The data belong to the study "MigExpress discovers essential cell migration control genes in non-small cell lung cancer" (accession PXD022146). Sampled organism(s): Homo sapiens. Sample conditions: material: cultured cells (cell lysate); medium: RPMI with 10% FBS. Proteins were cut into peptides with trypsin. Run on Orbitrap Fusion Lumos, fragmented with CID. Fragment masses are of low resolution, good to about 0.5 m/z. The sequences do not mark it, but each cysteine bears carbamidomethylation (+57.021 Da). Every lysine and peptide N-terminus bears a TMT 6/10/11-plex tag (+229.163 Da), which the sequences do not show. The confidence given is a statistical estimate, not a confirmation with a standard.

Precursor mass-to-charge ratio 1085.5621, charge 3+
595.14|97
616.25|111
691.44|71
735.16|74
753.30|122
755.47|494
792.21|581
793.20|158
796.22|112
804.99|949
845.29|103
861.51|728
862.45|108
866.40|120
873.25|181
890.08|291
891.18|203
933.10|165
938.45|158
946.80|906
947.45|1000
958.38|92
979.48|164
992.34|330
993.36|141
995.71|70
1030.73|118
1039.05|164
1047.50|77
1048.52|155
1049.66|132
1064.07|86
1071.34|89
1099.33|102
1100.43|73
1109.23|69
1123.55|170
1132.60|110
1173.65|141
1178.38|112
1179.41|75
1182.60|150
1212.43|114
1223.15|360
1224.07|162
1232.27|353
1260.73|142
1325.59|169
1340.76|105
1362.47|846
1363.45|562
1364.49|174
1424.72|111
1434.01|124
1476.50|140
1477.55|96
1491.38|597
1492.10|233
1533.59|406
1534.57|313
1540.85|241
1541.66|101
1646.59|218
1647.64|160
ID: SSLVHLLCQNQVLGNPSWTVGCSVDVR (very strong)
Molecular formula: C137[13C]4H229N40[15N]O43S2
Calculated monoisotopic mass: 3253.6539 Da
Precursor mass error: +3.2 ppm
Matched intensity: 73%
Backbone bonds with an ion: 20 of 26
Observed mass: 3253.664 Da
Fragment assignments: 735.16 y6, 792.21 y7, 992.34 y9, 1178.38 y10, 1362.47 y12, 1476.50 y13, 1533.59 y14, 1646.59 y15, 616.25 b4, 753.30 b5, 866.40 b6, 979.48 b7, 691.44 b10^2+, 755.47 b11^2+, 804.99 b12^2+, 861.51 b13^2+, 890.08 b14^2+, 947.45 b15^2+, 995.71 b16^2+, 1039.05 b17^2+, 1182.60 b19^2+, 1232.27 b20^2+, 1260.73 b21^2+, 1340.76 b22^2+, 1434.01 b24^2+, 1491.38 b25^2+, 1540.85 b26^2+, 1173.65 b19-H2O^2+, 1223.15 b20-H2O^2+, 1424.72 b24-H2O^2+, 873.25 y16^2+ or y8-H2O, 793.20 y7 isotope, 993.36 y9 isotope, 1179.41 y10 isotope, 1363.45 y12 isotope, 1477.55 y13 isotope, 1534.57 y14 isotope, 1647.64 y15 isotope